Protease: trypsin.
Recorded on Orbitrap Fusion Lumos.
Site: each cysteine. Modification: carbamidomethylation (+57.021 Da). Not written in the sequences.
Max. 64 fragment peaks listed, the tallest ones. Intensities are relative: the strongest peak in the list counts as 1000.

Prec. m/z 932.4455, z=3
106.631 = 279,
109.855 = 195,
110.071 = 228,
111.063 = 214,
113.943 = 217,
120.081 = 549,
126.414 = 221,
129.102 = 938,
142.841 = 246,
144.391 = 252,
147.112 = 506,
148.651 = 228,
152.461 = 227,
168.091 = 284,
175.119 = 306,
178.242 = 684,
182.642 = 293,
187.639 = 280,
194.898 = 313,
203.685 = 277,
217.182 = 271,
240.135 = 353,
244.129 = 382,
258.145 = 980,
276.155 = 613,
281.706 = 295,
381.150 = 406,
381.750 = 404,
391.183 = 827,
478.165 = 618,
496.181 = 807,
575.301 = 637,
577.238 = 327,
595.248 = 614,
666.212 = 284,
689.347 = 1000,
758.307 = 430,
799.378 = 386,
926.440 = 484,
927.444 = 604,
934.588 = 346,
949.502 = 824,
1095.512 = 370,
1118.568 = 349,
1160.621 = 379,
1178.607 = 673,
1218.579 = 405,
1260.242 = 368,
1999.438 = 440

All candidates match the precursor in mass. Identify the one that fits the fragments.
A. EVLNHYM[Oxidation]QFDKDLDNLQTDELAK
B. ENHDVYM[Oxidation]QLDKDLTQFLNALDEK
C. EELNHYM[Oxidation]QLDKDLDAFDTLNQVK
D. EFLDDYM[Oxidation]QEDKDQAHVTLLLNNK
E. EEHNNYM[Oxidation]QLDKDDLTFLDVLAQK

B fits best. b and y ion matches: 2 for A, 11 for B, 1 for C, 1 for D and 1 for E.

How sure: 99%
Peak labels: y1 (147.112), y2 (276.155), y3 (391.183), y5 (575.301), y6 (689.347), y8 (949.502), y10 (1178.607), b3 (381.150), b4 (496.181), b5 (595.248), b6 (758.307), y1-H2O (129.102), y2-H2O (258.145), b4-H2O (478.165), b5-H2O (577.238), precursor-H2O(3+) (926.440), internal-DK (244.129), immonium H (110.071), immonium F (120.081)